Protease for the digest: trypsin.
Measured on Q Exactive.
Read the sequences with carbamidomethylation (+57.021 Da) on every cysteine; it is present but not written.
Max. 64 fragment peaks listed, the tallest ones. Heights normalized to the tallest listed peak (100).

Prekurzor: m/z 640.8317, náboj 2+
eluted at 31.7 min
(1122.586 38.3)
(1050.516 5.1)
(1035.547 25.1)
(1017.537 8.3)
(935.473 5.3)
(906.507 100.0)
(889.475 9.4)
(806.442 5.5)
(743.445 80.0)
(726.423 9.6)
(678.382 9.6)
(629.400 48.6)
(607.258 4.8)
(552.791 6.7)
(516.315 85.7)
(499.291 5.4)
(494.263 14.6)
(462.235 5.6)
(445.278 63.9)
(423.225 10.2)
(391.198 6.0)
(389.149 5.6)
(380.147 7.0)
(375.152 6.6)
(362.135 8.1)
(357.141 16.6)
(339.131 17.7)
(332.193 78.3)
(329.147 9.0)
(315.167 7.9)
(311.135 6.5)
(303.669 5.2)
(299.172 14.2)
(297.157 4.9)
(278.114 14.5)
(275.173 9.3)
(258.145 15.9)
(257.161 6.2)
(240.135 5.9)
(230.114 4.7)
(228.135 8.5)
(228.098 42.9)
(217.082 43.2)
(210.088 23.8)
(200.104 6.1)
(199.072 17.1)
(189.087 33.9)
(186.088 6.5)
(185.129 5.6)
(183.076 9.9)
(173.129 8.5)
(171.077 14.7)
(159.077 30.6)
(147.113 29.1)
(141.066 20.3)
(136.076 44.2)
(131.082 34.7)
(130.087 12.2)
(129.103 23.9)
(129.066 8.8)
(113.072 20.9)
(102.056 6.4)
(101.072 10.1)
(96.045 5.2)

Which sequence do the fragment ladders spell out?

The precursor is at m/z 640.8317, its charge is 2+, and its neutral mass is 1279.649 Da.

y series, C-terminal end first, starting from the mass of water plus a proton (19.018):
y1 147.113: +128.095 = K
y2 275.173: +128.060 = Q
y3 332.193: +57.020 = G
y4 445.278: +113.085 = L/I
y5 516.315: +71.037 = A
y6 629.400: +113.085 = L/I
y7 743.445: +114.045 = N
y8 906.507: +163.062 = Y
y9 1035.547: +129.040 = E
y10 1122.586: +87.039 = S
Subtract the last y ion from the whole peptide (MH+): 158.07 = perhaps A + S, or G + T (order unknown)

Starting from a proton (1.007), the b series reads from the N-terminus:
b2 159.077: +158.070 = perhaps A + S, or G + T (order unknown)
b4 375.152: +216.075 = perhaps D + T, or E + S (order unknown)

What the steps support is [158.070]SEYNLALGQK; they leave the rest open. L stands for leucine or isoleucine, which have the same mass.

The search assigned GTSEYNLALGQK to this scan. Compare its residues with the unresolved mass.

158.070: GT, 158.069 by calculation
The whole peptide comes to 1279.641 Da, against 1279.649 measured.

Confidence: 0.99
Fragment assignments:
147.113 y1
275.173 y2
332.193 y3
445.278 y4
516.315 y5
629.400 y6
743.445 y7
906.507 y8
1035.547 y9
1122.586 y10
159.077 b2
375.152 b4
129.103 y1-H2O
130.087 y1-NH3
257.161 y2-H2O
258.145 y2-NH3
315.167 y3-NH3
499.291 y5-NH3
726.423 y7-NH3
889.475 y8-NH3
1017.537 y9-H2O
552.791 y10-H2O++
141.066 b2-H2O
228.098 b3-H2O
357.141 b4-H2O
131.082 a2
171.077 TS-H2O internal
185.129 LA internal
186.088 GQ internal
189.087 TS internal
199.072 SE-H2O internal
217.082 SE internal
228.135 NL internal
278.114 YN internal
299.172 NLA internal
362.135 SEY-H2O internal
380.147 SEY internal
391.198 YNL internal
462.235 YNLA internal
101.072 imm(Q)
102.056 imm(E)
136.076 imm(Y)